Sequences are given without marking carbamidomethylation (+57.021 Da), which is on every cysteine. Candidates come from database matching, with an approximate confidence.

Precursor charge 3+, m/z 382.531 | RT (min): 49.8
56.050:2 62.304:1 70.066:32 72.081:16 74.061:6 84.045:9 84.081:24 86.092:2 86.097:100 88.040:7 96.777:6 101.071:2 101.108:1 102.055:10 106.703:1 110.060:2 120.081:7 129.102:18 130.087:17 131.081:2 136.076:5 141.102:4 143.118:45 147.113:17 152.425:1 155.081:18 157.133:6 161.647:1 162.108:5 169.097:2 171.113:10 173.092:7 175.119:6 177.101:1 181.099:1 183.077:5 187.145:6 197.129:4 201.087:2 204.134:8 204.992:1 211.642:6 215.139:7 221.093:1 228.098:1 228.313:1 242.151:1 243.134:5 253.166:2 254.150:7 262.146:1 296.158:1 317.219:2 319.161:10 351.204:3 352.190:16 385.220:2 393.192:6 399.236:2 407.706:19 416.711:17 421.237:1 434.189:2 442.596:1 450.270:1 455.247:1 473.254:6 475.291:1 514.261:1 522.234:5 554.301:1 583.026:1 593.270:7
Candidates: {"EALELRDGDK": "near certain, 99%"}
Modified residues: none; Molecular formula: C47H80N14O19; Calculated mass: 1144.5724 Da; Share of listed intensity explained: 56%; Bonds covered: 6 of 9; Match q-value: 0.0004; Protein: Enolase (eno, P0A6Q1); Location: 47-56
Ions assigned:
86.097: imm L/I
84.081: imm K-NH3
407.706: y7-H2O²⁺
129.102: y1-H2O
130.087: y1-NH3
147.113: y1
416.711: y7²⁺
352.190: y6²⁺
319.161: y3
102.055: a1
84.045: imm E-H2O
173.092: a2
88.040: imm D
215.139: int LE-CO
74.061: y1²⁺
473.254: y8²⁺
183.077: b2-H2O
243.134: int LE
201.087: b2
385.220: int LRD
434.189: y4
399.236: int ELR
514.261: int ELRD
296.158: b3-H2O
101.108: imm K

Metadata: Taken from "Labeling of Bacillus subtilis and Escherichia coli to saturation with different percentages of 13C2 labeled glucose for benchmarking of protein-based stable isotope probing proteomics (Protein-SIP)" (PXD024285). The study's record names Escherichia coli and Bacillus subtilis subsp. subtilis 6051-HGW. Experimental condition: strain: K12; material: cells; medium: M9 minimal medium with glucose; treatment: glucose-2-13C labeling; dose: 0% 13C2 glucose (natural abundance). Proteins were proteolysed with trypsin. Instrument used: Q Exactive Plus. Fragmentation used: HCD.